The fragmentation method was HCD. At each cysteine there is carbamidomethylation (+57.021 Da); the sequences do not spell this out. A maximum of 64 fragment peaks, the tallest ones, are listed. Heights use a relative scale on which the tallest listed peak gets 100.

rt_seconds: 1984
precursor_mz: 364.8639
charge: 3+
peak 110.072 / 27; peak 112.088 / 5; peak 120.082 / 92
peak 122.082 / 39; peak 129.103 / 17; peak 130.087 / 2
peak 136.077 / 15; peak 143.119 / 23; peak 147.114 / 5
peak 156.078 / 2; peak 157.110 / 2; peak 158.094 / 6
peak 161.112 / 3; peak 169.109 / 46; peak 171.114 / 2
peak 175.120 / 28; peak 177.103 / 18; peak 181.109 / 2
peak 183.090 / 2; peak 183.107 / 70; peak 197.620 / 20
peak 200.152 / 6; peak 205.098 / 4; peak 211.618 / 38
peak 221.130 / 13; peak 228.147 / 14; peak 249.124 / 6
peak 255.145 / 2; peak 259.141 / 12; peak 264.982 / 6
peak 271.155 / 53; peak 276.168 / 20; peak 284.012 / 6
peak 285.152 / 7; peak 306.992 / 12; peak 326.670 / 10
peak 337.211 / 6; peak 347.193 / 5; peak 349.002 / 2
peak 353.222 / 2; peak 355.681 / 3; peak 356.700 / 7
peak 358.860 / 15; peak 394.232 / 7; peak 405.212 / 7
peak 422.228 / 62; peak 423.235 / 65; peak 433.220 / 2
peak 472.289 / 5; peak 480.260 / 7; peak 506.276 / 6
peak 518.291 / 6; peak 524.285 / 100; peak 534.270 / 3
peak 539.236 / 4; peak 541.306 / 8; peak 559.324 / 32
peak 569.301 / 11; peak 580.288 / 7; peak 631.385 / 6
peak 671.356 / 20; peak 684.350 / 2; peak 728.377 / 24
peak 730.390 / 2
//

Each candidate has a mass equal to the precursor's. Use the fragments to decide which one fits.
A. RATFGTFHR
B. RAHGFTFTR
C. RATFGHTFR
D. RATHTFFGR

B fits best. Count the b and y ions that match: 3 for A, 13 for B, 4 for C and 3 for D.

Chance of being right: 99%
Ions assigned:
* 175.12 = y1
* 276.17 = y2
* 423.24 = y3
* 524.29 = y4
* 671.36 = y5
* 728.38 = y6
* 433.22 = y7^2+
* 228.15 = b2
* 183.11 = b3^2+
* 422.23 = b4
* 211.62 = b4^2+
* 569.30 = b5
* 285.15 = b5^2+
* 157.11 = y1-18
* 158.09 = y1-17
* 259.14 = y2-17
* 506.28 = y4-18
* 347.19 = b3-18
* 326.67 = b6-18^2+
* 200.15 = a2
* 337.21 = a3
* 394.23 = a4
* 541.31 = a5
* 358.86 = precursor-18^3+
* 177.10 = GF-28 internal
* 205.10 = GF internal
* 221.13 = FT-28 internal
* 249.12 = FT internal
* 110.07 = Imm-H
* 112.09 = Imm-R-17
* 120.08 = Imm-F